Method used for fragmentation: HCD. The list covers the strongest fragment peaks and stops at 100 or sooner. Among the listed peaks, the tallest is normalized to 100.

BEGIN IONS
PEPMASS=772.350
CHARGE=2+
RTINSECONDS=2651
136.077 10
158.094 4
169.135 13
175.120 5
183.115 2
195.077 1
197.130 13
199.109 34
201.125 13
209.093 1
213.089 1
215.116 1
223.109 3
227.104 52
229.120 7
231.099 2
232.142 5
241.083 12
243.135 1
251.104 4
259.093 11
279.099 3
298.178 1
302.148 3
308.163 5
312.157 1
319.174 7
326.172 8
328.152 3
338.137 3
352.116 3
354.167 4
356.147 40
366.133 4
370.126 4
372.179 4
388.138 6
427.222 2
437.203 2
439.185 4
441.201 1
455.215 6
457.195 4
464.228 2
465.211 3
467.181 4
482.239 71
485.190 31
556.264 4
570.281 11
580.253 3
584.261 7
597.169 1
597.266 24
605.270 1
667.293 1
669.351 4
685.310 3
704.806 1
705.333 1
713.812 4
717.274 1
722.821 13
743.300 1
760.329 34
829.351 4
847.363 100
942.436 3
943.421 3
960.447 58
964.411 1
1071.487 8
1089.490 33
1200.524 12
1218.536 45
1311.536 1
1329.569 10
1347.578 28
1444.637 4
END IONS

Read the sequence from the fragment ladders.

Precursor m/z 772.350 at 2+ works out to 1542.685 Da neutral mass.

The y-ion series, read from the C-terminus, with a start of 19.018 (water plus a proton):
y1 175.120: +156.102 = R
y2 232.142: +57.022 = G
y3 319.174: +87.032 = S
y4 482.239: +163.065 = Y
y5 597.266: +115.027 = D
y6 760.329: +163.063 = Y
y7 847.363: +87.034 = S
y8 960.447: +113.084 = L/I
y9 1089.490: +129.043 = E
y10 1218.536: +129.046 = E
y11 1347.578: +129.042 = E
y12 1444.637: +97.059 = P
Step from the last y ion to MH+: 99.06 = V

b series, N-terminal end first, starting from the mass of a proton (1.007):
b2 197.130: +196.123 = a gap that may be P + V (this step gives no order)
b3 326.172: +129.042 = E
b4 455.215: +129.043 = E
b5 584.261: +129.046 = E

The spectrum matches VPEEELSYDYSGR, whose calculated mass is 1542.684 Da. Note that the steps do not separate L from I.

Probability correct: 0.99
What each peak is:
136.077 imm(Y)
158.094 y1-NH3
169.135 a2
175.120 y1
183.115 int LS-H2O
197.130 b2
199.109 int PE-CO
201.125 int LS
209.093 int PE-H2O
215.116 y2-NH3
223.109 int SY-CO
227.104 int PE
231.099 int EE-CO
232.142 y2
241.083 int EE-H2O
243.135 int EL
251.104 int SY
259.093 int EE
279.099 int YD
298.178 a3
302.148 y3-NH3
308.163 b3-H2O
319.174 y3
326.172 b3
338.137 int PEE-H2O
354.167 int EEL-H2O
356.147 int PEE
366.133 int SYD
370.126 int EEE-H2O
372.179 int EEL
388.138 int EEE
427.222 a4
437.203 b4-H2O
455.215 b4
464.228 y4-H2O
465.211 y4-NH3
482.239 y4
485.190 int PEEE
556.264 a5
584.261 b5
597.266 y5
685.310 int PEEELS
713.812 y12-H2O²⁺
722.821 y12²⁺
743.300 y6-NH3
760.329 y6
829.351 y7-H2O
847.363 y7
942.436 y8-H2O
943.421 y8-NH3
960.447 y8
1071.487 y9-H2O
1089.490 y9
1200.524 y10-H2O
1218.536 y10
1329.569 y11-H2O
1347.578 y11
1444.637 y12